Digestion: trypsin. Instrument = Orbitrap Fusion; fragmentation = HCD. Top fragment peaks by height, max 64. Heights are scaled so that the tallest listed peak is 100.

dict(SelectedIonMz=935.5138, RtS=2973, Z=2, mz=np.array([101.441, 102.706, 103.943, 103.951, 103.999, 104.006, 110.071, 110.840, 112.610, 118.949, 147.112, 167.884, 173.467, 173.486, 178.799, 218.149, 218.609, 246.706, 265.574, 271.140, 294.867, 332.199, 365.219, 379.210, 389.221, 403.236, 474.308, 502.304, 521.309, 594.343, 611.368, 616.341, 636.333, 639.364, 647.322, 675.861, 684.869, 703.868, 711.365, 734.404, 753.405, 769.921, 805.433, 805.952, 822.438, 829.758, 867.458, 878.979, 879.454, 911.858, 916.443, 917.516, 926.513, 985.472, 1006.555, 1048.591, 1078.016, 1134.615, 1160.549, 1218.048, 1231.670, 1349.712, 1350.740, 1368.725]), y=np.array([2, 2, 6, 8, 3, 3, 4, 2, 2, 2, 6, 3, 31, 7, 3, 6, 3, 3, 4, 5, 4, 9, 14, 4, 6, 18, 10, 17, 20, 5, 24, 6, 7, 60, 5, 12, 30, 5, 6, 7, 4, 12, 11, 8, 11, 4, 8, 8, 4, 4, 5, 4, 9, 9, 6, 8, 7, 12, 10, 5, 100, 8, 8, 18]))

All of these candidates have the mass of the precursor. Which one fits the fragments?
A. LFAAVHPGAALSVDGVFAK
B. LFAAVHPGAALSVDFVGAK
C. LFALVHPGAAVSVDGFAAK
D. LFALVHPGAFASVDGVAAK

A: LFAAVHPGAALSVDGVFAK.

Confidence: confident
Identified fragments: 110.07 immonium H, 147.11 y1, 218.15 y2, 332.20 b3, 365.22 y3, 379.21 int AAVH, 389.22 int FAAV, 403.24 b4, 474.31 a5, 502.30 b5, 521.31 y5, 611.37 a6, 616.34 y13^2+, 636.33 y6, 639.36 b6, 675.86 y14-H2O^2+, 684.87 y14^2+, 703.87 b15^2+, 734.40 y15^2+, 753.41 b16^2+, 769.92 y16^2+, 805.43 y17^2+, 822.44 y8, 878.98 y18^2+, 917.52 b10-H2O, 926.51 parent-H2O^2+, 1006.56 y10, 1048.59 b11, 1134.62 y12, 1231.67 y13, 1349.71 b14, 1350.74 y14-H2O, 1368.73 y14